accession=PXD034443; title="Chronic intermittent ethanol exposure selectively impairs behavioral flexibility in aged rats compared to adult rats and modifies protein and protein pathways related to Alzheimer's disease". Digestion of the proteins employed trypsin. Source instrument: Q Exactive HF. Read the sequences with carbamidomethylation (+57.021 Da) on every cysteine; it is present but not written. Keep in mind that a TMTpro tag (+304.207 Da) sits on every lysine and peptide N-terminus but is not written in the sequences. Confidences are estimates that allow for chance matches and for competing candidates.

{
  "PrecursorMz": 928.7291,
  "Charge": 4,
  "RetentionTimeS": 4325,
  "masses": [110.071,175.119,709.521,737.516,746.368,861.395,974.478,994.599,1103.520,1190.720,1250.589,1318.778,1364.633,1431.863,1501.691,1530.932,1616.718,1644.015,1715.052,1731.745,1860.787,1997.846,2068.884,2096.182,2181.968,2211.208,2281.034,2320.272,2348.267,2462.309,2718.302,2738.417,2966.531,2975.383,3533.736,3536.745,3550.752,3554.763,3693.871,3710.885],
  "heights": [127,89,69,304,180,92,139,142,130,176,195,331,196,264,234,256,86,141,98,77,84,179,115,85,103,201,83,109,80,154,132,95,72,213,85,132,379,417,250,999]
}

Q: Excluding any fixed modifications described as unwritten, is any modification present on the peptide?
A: No modification to report.

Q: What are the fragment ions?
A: immonium H (110.071), y(1)+ (175.119), a(1)+ (709.521), b(1)+ (737.516), y(6)+ (746.368), y(7)+ (861.395), y(8)+ (974.478), b(3)+ (994.599), y(9)+ (1103.520), b(5)+ (1190.720), y(10)+ (1250.589), b(6)+ (1318.778), y(11)+ (1364.633), b(7)+ (1431.863), y(12)+ (1501.691), b(8)+ (1530.932), y(13)+ (1616.718), b(9)+ (1644.015), b(10)+ (1715.052), y(14)+ (1731.745), y(15)+ (1860.787), y(16)+ (1997.846), y(17)+ (2068.884), b(13)+ (2096.182), y(18)+ (2181.968), b(14)+ (2211.208), y(19)+ (2281.034), a(15)+ (2320.272), b(15)+ (2348.267), b(16)+ (2462.309), y(23)+ (2718.302), b(18)+ (2738.417), b(20)+ (2966.531), y(25)+ (2975.383)

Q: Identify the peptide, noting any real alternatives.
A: KPCPVQIVLAHEDDHNFELDEEALER - 0.99

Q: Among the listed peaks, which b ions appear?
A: b1, b3, b5, b6, b7, b8, b9, b10, b13, b14, b15, b16, b18 and b20.

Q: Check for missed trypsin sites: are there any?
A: Count: 0.

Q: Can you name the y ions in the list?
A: y1, y6, y7, y8, y9, y10, y11, y12, y13, y14, y15, y16, y17, y18, y19, y23 and y25.